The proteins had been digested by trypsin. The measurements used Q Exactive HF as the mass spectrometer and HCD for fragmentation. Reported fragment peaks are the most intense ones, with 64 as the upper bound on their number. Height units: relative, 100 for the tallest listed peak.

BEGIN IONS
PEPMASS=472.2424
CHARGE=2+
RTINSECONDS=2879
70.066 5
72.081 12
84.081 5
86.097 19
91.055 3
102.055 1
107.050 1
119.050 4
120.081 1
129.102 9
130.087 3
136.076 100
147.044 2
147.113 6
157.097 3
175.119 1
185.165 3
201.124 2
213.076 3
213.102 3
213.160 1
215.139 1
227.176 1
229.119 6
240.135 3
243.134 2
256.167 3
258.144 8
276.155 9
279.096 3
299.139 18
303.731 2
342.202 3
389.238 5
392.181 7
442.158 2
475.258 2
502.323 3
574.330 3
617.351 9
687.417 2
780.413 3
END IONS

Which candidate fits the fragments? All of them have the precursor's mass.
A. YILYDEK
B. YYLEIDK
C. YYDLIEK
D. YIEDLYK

Selected: C, YYDLIEK.

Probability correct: 99%
Ion assignments:
84.081	Imm-K-NH3
86.097	Imm-L/I
102.055	Imm-E
129.102	y1-H2O
130.087	y1-NH3
136.076	Imm-Y
147.113	y1
201.124	int(DL-CO)
215.139	int(IE-CO)
227.176	int(LI)
229.119	int(DL)
243.134	int(IE)
258.144	y2-H2O
276.155	y2
279.096	int(YD)
299.139	a2
342.202	int(DLI)
389.238	y3
392.181	int(YDL)
442.158	b3
502.323	y4
617.351	y5
780.413	y6